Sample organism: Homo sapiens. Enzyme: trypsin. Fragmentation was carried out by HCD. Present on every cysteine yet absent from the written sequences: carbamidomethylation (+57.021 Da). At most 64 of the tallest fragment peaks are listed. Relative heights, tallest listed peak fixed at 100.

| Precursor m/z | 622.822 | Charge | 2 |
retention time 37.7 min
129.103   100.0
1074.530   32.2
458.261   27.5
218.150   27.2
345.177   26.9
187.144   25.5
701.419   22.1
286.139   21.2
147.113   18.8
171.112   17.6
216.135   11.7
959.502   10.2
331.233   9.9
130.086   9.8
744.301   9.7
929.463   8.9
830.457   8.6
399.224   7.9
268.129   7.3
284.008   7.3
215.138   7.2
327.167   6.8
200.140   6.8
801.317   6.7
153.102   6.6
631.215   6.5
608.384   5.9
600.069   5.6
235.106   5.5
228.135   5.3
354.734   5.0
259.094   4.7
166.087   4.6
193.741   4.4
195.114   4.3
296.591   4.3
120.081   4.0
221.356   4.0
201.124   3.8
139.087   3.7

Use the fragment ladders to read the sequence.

The neutral mass is 1243.629 Da for the 2+ precursor at m/z 622.822.

Take water plus a proton (19.018) as the start and read the y series from the C-terminus:
y1 147.113: +128.095 = K
y2 218.150: +71.037 = A
y3 331.233: +113.083 = L/I
y? 701.419: +370.186 = a gap, left open
y? 830.457: +129.038 = E
y? 959.502: +129.045 = E
y? 1074.530: +115.028 = D
Mass difference, last y ion to MH+: 170.11 = possibly A + V, or G + L/I (order not shown)

The b ions, taken from the N-terminus, build up from a proton (1.007):
b? 171.112: +170.105 = possibly A + V, or G + L/I (order not shown)
b? 286.139: +115.027 = D
b? 801.317: +515.178 = a gap, left open

Across the two ladders, b 801.317 to the complement of y 701.419: 257.09 = possibly C(+57.02) + P, or E + Q (order not shown)
Across the two ladders, b 801.317 to the complement of y 331.233: 113.09 = L/I

That gives (170.105 Da)DEE(257.09 Da)LLAK; these steps do not settle the rest. L is written for L/I.

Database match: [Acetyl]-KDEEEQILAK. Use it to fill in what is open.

170.105: [Acetyl]-K, 170.106 by calculation
257.09: EQ, 257.101 by calculation
Whole peptide: calculated 1243.630 Da, measured 1243.629.

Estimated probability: 99%
Explained peaks: 129.103 y1-18 | 130.086 y1-17 | 147.113 y1 | 171.112 b1 | 200.140 y2-18 | 201.124 y2-17 | 218.150 y2 | 268.129 b2-18 | 286.139 b2 | 331.233 y3 | 701.419 y6 | 801.317 b6 | 830.457 y7 | 959.502 y8 | 1074.530 y9